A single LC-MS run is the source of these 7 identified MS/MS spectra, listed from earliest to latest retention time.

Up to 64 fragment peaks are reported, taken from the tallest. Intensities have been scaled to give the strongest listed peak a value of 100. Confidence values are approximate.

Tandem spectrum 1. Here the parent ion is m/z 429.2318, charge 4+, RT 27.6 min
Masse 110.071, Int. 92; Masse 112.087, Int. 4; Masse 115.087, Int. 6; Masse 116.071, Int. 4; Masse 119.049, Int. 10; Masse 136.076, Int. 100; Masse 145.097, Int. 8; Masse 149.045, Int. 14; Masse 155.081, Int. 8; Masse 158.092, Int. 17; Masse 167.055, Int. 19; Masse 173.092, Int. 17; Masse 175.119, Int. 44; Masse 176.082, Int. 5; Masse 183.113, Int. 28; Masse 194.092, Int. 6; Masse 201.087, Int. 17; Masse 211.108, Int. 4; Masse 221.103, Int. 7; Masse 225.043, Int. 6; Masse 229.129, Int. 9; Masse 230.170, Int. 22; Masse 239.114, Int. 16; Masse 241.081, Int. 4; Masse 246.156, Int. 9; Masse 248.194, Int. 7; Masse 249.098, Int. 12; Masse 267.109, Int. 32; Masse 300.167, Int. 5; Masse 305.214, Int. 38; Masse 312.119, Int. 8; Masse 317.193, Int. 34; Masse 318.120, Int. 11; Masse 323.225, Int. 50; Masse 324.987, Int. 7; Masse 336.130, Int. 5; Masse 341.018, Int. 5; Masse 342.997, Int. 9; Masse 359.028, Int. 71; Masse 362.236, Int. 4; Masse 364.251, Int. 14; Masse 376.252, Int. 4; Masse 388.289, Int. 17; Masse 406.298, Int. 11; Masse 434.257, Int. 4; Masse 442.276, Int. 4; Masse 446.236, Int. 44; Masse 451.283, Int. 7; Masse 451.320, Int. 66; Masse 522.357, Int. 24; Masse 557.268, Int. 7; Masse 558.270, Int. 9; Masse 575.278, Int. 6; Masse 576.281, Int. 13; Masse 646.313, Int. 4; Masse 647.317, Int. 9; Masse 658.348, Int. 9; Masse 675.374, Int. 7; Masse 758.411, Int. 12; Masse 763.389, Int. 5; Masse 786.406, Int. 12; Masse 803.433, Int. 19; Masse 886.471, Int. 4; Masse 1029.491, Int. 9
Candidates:
* (tmtpro)-HESQQDYAK(tmtpro) (prob. 0.99)
Modifications: a TMTpro tag on the N-terminus and a TMTpro tag on K9
Calculated monoisotopic mass: 1712.8979 Da
Peak identities: 110.071 [imm. H], 136.076 [imm. Y], 305.214 [tag ion], 442.276 [b1], 451.320 [y1], 522.357 [y2], 658.348 [b3], 758.411 [a4], 786.406 [b4], 1029.491 [b6]

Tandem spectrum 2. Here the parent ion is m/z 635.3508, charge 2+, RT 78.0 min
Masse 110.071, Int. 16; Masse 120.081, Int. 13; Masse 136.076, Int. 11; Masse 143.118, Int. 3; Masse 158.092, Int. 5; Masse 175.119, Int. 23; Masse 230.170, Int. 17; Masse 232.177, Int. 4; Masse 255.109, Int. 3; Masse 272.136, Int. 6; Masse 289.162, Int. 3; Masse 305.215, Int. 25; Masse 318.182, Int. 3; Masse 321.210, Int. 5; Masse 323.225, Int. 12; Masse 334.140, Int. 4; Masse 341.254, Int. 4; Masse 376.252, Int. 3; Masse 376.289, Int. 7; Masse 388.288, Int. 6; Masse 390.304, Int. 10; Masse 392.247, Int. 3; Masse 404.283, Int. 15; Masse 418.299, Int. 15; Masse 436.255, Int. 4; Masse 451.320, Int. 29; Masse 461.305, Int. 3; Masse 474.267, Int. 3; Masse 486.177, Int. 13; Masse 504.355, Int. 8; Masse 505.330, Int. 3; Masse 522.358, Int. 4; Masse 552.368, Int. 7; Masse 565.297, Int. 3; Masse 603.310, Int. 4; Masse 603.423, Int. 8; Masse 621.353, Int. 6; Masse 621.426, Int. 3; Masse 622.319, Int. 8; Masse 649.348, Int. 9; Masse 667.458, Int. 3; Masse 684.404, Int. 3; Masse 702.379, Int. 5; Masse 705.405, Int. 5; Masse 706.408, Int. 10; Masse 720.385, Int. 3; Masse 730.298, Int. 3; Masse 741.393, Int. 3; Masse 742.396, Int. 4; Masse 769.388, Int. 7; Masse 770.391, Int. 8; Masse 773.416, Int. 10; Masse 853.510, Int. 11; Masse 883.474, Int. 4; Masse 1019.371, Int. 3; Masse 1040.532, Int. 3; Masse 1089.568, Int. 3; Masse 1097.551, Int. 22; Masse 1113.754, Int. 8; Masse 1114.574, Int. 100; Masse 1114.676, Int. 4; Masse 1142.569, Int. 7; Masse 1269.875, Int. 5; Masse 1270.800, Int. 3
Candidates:
* (tmtpro)-MEGFIVNR (prob. 0.90)
Modifications: a TMTpro tag on the N-terminus
Calculated monoisotopic mass: 1268.6872 Da
Peak identities: 120.081 [imm. F], 158.092 [y1-NH3], 175.119 [y1], 272.136 [y2-NH3], 289.162 [y2], 305.215 [tag ion], 436.255 [b1], 565.297 [b2], 622.319 [b3], 705.405 [y6], 741.393 [a4], 769.388 [b4]

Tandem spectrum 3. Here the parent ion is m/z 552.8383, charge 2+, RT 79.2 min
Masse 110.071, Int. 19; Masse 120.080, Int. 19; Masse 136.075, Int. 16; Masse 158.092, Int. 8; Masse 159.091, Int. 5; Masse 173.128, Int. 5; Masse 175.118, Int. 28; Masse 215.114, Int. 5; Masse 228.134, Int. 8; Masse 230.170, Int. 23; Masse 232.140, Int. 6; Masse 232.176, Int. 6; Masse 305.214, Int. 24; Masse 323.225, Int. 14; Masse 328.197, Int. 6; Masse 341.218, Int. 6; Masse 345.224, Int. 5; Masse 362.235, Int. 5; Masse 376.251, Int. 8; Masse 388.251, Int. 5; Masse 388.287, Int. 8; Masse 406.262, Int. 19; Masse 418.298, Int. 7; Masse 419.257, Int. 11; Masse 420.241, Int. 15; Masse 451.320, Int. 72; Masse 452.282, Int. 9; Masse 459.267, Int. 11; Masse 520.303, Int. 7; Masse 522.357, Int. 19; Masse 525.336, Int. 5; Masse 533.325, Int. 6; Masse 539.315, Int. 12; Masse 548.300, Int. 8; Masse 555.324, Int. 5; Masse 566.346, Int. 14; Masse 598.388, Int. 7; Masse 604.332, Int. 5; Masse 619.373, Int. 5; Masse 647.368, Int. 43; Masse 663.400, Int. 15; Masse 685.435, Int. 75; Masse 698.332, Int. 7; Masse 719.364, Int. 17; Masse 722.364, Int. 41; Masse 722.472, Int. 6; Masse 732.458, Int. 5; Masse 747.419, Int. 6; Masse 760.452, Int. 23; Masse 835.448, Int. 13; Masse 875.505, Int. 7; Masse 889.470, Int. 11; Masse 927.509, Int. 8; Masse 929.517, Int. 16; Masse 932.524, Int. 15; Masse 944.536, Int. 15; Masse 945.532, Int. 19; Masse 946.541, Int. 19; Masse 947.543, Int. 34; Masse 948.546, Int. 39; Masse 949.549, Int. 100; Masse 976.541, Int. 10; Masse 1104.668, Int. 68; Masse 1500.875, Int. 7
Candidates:
* (tmtpro)-DLNILGR (prob. 0.99)
Modifications: a TMTpro tag on the N-terminus
Calculated monoisotopic mass: 1103.6623 Da
Peak identities: 158.092 [y1-NH3], 175.118 [y1], 215.114 [y2-NH3], 232.140 [y2], 305.214 [tag ion], 328.197 [y3-NH3], 341.218 [int. LNI], 345.224 [y3], 420.241 [b1], 533.325 [b2], 555.324 [y5-NH3], 619.373 [a3], 647.368 [b3], 685.435 [y6], 732.458 [a4], 760.452 [b4], 1104.668 [p]

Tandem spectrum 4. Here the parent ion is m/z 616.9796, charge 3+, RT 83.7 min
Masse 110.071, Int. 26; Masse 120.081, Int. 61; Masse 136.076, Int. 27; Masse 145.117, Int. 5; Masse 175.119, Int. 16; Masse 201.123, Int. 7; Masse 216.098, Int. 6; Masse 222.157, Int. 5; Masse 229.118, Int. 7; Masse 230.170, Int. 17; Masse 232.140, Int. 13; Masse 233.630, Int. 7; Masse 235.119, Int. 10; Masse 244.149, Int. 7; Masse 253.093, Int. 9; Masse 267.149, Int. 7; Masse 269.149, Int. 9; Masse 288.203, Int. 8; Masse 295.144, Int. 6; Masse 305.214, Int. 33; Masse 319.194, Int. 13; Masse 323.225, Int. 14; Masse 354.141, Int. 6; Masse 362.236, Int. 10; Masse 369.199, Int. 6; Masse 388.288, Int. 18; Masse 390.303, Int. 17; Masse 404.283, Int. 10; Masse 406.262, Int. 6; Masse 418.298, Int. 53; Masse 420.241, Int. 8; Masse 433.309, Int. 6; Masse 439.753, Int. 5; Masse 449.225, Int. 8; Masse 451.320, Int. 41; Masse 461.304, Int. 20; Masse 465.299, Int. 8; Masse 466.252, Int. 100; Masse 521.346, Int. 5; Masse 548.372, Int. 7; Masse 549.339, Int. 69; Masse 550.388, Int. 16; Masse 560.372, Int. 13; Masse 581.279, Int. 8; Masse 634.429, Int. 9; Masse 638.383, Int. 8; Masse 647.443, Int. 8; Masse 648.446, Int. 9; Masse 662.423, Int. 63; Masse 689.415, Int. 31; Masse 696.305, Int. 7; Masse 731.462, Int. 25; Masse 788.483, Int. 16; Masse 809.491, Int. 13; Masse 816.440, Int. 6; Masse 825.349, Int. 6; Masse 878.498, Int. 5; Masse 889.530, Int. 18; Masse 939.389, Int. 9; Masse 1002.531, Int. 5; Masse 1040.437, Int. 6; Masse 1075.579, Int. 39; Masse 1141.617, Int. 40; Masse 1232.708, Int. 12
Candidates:
* (tmtpro)-IMLFTNEDDPHGR (prob. 0.99)
Modifications: a TMTpro tag on the N-terminus
Calculated monoisotopic mass: 1847.9161 Da
Peak identities: 110.071 [imm. H], 120.081 [imm. F], 175.119 [y1], 216.098 [int. TN], 232.140 [y2], 233.630 [y4++], 235.119 [int. PH], 305.214 [tag ion], 369.199 [y3], 390.303 [a1], 418.298 [b1], 449.225 [y4-NH3], 466.252 [y4], 521.346 [a2], 549.339 [b2], 581.279 [y5], 634.429 [a3], 662.423 [b3], 696.305 [y6], 809.491 [b4], 825.349 [y7], 939.389 [y8], 1040.437 [y9]

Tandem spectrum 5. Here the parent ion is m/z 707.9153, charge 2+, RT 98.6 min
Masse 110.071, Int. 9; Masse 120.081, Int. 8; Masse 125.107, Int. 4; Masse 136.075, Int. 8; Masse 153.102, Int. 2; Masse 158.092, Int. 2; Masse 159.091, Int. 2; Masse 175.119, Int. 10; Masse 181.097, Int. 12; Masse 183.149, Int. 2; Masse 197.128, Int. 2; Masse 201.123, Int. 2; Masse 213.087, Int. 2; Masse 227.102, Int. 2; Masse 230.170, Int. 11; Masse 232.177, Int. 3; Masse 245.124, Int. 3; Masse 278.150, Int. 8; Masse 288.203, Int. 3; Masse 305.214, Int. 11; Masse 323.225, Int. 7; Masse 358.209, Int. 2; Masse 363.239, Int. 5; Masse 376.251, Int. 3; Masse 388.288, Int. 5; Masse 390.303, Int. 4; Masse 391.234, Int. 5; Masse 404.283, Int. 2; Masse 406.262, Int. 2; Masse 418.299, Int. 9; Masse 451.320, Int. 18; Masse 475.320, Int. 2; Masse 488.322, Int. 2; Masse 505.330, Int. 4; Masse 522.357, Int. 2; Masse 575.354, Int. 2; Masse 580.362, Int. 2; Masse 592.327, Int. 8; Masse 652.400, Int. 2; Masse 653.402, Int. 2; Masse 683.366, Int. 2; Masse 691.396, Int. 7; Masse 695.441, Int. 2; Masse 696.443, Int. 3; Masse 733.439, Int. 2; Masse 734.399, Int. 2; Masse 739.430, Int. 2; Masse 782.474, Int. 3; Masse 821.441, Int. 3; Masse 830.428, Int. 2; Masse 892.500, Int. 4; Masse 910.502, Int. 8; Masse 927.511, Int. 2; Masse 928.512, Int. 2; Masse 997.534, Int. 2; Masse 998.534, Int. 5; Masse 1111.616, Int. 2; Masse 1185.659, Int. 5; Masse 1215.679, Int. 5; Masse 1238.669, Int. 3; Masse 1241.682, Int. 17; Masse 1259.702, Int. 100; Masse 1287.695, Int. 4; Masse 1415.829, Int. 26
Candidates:
* (tmtpro)-LSFSTSLLSR (prob. 0.99)
Modifications: a TMTpro tag on the N-terminus
Calculated monoisotopic mass: 1413.8152 Da
Peak identities: 120.081 [imm. F], 158.092 [y1-NH3], 175.119 [y1], 245.124 [y2-NH3], 305.214 [tag ion], 358.209 [y3-NH3], 390.303 [a1], 418.299 [b1], 488.322 [y4], 505.330 [b2], 575.354 [y5], 652.400 [b3], 739.430 [b4], 910.502 [y8], 927.511 [b6], 928.512 [b6 isotope], 997.534 [y9]

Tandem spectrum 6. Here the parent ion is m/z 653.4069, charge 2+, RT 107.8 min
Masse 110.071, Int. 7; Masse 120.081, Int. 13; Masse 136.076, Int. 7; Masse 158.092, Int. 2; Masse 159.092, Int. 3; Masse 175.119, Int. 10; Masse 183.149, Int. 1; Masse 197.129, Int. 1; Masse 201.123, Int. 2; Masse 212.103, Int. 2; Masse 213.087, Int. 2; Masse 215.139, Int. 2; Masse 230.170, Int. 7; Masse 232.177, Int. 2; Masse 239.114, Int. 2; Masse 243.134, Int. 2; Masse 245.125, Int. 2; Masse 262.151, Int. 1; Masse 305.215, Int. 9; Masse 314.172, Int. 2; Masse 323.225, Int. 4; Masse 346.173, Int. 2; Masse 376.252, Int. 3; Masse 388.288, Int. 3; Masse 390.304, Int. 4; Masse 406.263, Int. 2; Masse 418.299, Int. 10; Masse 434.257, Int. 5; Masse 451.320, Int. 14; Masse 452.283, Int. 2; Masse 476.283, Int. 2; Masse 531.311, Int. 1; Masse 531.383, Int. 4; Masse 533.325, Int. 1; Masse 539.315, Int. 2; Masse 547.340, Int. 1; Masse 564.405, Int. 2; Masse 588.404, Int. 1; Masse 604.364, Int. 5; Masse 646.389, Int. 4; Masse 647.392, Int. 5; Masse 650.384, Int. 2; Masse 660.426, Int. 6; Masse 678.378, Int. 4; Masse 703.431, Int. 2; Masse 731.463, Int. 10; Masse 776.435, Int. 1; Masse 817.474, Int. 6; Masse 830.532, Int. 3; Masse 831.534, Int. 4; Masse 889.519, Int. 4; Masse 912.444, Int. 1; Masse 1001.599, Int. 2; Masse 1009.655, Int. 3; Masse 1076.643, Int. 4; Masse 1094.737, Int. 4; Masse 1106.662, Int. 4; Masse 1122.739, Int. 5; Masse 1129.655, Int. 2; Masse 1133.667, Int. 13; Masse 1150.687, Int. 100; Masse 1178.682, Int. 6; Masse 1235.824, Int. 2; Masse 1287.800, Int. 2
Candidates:
* (tmtpro)-LLEAVLTSR (prob. 0.99)
Modifications: a TMTpro tag on the N-terminus
Calculated monoisotopic mass: 1304.7988 Da
Peak identities: 158.092 [y1-NH3], 175.119 [y1], 245.125 [y2-NH3], 262.151 [y2], 305.215 [tag ion], 346.173 [y3-NH3], 390.304 [a1], 418.299 [b1], 476.283 [y4], 531.383 [b2], 646.389 [y6], 660.426 [b3], 731.463 [b4], 830.532 [b5]

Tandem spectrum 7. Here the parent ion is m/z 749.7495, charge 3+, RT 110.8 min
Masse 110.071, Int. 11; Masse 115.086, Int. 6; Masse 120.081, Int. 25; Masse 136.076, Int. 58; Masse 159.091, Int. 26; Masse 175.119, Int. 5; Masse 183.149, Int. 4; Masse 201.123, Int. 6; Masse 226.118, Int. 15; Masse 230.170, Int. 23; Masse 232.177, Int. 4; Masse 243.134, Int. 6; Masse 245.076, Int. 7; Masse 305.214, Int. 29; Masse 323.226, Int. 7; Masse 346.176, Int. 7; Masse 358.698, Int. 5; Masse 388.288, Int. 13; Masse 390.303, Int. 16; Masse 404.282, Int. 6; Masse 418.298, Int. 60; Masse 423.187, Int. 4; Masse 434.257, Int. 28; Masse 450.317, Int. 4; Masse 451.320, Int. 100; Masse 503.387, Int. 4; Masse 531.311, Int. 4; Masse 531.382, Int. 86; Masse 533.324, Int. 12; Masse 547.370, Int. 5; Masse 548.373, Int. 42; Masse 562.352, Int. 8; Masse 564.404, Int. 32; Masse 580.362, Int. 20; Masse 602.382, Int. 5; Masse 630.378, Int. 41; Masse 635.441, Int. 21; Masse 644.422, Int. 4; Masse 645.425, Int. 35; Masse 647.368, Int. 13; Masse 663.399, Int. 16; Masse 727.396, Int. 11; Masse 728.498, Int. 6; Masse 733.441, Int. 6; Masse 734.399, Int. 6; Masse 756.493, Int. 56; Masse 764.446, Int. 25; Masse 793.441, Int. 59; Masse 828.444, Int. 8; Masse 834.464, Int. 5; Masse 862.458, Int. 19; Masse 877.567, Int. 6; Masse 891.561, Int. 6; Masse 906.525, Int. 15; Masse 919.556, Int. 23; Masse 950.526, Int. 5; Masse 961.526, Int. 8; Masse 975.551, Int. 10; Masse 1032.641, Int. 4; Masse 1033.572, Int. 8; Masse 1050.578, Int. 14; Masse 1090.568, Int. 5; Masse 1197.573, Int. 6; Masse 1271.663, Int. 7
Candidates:
* (tmtpro)-ILPQYLSNWTM(ox)EK(tmtpro) (prob. 0.99)
Modifications: a TMTpro tag on the N-terminus, oxidation on M11 and a TMTpro tag on K13
Calculated monoisotopic mass: 2246.2266 Da
Peak identities: 136.076 [imm. Y], 159.091 [imm. W], 201.123 [int. LS], 226.118 [int. PQ], 305.214 [tag ion], 390.303 [a1], 418.298 [b1], 451.320 [y1], 503.387 [a2], 531.382 [b2], 562.352 [y2-H2O], 580.362 [y2], 663.399 [y3-CH4SO], 727.396 [y3], 728.498 [a4], 756.493 [b4], 764.446 [y4-CH4SO], 828.444 [y4], 891.561 [a5], 919.556 [b5], 950.526 [y5-CH4SO], 1032.641 [b6]
Apparently also in the isolation window: (tmtpro)-EPVYLSGYGVELAIK(tmtpro) (3+, m/z 749.44): 531.311 [b2], 564.404 [y2], 630.378 [b3], 635.441 [y3], 793.441 [b4], 877.567 [y5], 906.525 [b5], 1050.578 [b7]

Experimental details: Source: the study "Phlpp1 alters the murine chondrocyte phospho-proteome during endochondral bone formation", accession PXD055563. The sample material stems from Mus musculus. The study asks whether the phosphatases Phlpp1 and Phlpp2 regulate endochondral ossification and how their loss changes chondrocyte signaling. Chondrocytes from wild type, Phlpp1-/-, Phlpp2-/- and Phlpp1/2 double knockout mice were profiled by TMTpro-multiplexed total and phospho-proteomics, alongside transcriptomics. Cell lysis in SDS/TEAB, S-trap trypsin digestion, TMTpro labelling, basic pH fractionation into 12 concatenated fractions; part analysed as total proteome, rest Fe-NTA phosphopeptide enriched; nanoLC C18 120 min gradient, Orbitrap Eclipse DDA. Sample conditions: material: chondrocytes; extract: total protein (unenriched); fraction: 08. Proteins were subjected to digestion with trypsin.